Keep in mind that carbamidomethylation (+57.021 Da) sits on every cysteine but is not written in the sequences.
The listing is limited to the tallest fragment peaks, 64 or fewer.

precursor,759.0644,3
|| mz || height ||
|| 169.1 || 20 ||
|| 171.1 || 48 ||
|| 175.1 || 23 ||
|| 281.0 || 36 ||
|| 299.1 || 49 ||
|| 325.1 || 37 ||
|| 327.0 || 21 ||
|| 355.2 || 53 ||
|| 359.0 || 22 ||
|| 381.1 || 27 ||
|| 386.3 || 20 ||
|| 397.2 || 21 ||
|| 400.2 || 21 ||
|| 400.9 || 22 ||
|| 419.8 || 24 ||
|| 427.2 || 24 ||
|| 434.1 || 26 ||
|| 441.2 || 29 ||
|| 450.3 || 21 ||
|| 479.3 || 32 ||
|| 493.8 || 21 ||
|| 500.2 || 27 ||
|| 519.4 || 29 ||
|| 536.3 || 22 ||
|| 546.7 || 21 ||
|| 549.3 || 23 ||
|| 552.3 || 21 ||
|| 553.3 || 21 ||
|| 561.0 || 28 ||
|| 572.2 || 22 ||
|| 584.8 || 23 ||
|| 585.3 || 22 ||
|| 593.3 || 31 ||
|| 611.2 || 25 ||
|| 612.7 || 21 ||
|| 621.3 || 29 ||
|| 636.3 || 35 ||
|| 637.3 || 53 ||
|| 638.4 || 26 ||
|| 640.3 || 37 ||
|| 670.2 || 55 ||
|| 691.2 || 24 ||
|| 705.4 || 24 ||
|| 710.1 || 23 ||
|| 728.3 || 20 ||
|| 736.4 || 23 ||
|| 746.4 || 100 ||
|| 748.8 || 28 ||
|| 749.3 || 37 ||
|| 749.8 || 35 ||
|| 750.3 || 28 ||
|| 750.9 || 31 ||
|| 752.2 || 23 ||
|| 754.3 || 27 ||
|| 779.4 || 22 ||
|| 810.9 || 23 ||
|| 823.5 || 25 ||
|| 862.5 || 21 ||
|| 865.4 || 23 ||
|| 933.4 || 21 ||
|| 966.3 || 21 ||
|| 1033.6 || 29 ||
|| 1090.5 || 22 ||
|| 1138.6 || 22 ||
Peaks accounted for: y1+ at 175.1, y4+ at 536.3, y6+ at 746.4, y9+ at 1090.5, y13++ at 754.3, b3+ at 299.1, b11++ at 593.3, y6-H2O+ at 728.3
Match: QLGIPFIGDMLTQDPLFVDR (fairly confident)
PTMs: none
Formula: C104H163N25O30S
Calculated monoisotopic mass: 2274.1718 Da
Error: -0.2 ppm
Matched intensity: 16%
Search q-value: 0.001
Protein match: Alpha/beta hydrolase fold (Tery_1797, Q114L8)

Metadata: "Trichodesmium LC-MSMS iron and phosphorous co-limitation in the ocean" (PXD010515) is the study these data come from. Biological source: Trichodesmium erythraeum IMS101. Sample details: strain: IMS101. Protein cleavage by trypsin. Spectrometer: Orbitrap Fusion. Expect fragment mass errors of up to 0.5 m/z.